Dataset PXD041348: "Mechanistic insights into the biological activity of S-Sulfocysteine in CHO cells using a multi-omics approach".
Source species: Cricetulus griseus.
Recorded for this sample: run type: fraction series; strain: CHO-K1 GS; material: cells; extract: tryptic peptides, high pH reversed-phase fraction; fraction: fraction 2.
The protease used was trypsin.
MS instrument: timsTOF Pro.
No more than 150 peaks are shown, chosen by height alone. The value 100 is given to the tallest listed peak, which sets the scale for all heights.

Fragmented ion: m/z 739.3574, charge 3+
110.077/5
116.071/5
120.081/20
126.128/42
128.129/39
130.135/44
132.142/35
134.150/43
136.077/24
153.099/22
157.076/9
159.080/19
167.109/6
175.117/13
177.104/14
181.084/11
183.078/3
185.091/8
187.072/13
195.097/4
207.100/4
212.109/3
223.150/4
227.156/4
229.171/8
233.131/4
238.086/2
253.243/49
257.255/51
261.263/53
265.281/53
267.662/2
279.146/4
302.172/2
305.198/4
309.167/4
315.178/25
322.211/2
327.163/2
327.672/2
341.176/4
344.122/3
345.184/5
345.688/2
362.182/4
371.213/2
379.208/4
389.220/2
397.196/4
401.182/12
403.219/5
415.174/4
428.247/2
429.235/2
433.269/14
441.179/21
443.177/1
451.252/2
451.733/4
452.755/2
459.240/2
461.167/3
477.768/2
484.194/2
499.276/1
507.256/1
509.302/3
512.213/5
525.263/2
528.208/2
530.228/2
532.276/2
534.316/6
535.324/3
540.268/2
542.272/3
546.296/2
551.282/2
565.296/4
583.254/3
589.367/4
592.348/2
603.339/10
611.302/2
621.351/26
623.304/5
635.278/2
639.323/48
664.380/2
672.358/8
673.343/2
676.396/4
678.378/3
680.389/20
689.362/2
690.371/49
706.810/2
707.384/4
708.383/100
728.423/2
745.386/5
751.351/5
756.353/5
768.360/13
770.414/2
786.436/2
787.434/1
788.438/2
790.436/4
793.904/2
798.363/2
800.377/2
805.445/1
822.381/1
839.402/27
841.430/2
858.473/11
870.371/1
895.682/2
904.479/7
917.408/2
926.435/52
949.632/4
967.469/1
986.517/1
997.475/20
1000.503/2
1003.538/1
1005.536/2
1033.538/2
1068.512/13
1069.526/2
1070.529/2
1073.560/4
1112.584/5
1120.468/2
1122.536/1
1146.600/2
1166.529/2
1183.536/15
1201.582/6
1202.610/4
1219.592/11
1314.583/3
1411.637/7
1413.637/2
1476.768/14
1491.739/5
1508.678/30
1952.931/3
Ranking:
1. [TMTpro]-QTSSPPMDAASAEPYGFR, probability 0.99
Mass error: -1.6 ppm; Share of listed intensity explained: 56%; Cleavages seen: 16 of 17; Observed mass: 2215.050 Da
Matched peaks: Imm-F at 120.081 | reporter ion at 126.128 | reporter ion at 128.129 | reporter ion at 130.135 | reporter ion at 132.142 | reporter ion at 134.150 | Imm-Y at 136.077 | y1 at 175.117 | int SP at 185.091 | int DA at 187.072 | y3-NH3 at 362.182 | y3 at 379.208 | b1 at 433.269 | int PPMD at 441.179 | int PPMDA at 512.213 | b2 at 534.316 | b2 13C at 535.324 | y4 at 542.272 | int PPMDAA at 583.254 | b3-H2O at 603.339 | b3 at 621.351 | y5 at 639.323 | a4 at 680.389 | b4-H2O at 690.371 | b4 at 708.383 | y6 at 768.360 | y15++ at 798.363 | b5 at 805.445 | y7-NH3 at 822.381 | y7 at 839.402 | y8 at 926.435 | y9 at 997.475 | a7 at 1005.536 | b7 at 1033.538 | y10 at 1068.512 | y11 at 1183.536 | b9-H2O at 1201.582 | b9 at 1219.592 | y12 at 1314.583 | y13 at 1411.637 | y14 at 1508.678